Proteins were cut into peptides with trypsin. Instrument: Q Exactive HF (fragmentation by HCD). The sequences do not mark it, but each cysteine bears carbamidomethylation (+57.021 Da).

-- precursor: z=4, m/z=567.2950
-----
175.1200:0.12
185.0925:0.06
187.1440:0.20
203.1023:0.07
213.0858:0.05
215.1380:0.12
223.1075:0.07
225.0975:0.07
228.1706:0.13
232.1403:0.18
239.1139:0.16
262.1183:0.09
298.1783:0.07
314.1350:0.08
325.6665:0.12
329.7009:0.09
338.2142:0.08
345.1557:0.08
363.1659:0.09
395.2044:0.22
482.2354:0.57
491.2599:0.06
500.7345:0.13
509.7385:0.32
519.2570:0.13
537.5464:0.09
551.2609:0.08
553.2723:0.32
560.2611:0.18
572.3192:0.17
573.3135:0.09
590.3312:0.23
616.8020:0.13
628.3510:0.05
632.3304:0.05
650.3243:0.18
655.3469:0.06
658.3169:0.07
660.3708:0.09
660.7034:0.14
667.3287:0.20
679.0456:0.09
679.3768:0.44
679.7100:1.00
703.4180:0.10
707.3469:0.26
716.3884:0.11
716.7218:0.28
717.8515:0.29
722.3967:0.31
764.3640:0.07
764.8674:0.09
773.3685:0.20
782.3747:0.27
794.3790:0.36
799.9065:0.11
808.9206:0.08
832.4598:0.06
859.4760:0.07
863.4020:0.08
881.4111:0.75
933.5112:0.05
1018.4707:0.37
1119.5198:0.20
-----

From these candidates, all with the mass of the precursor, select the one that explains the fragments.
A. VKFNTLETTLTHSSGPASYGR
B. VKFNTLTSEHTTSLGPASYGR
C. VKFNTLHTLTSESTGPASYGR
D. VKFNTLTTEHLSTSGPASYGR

Answer: A

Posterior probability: 0.99
Marked peaks: 881.4111: y_9 | 482.2354: y_4 | 1018.4707: y_10 | 794.3790: y_8 | 553.2723: y_5 | 509.7385: y_10^2+ | 717.8515: y_14^2+ | 782.3747: y_15^2+ | 707.3469: y_7 | 590.3312: b_5 | 395.2044: y_3 | 1119.5198: y_11 | 187.1440: TL-CO internal | 773.3685: y_15-H2O^2+ | 667.3287: y_13^2+ | 560.2611: y_11^2+ | 650.3243: y_6 | 232.1403: y_2 | 572.3192: b_5-H2O | 239.1139: TH internal | 500.7345: y_10-H2O^2+ | 616.8020: y_12^2+ | 228.1706: b_2 | 325.6665: y_6^2+ | 215.1380: TL internal | 175.1200: y_1 | 799.9065: b_15-H2O^2+ | 703.4180: b_6 | 363.1659: FNT internal | 262.1183: FN internal | 863.4020: y_9-H2O | 345.1557: FNT-H2O internal | 551.2609: y_11-H2O^2+ | 808.9206: b_15^2+ | 658.3169: y_13-H2O^2+ | 203.1023: TT internal | 225.0975: HS internal | 491.2599: KFNT internal | 832.4598: b_7 | 185.0925: TT-H2O internal | 933.5112: b_8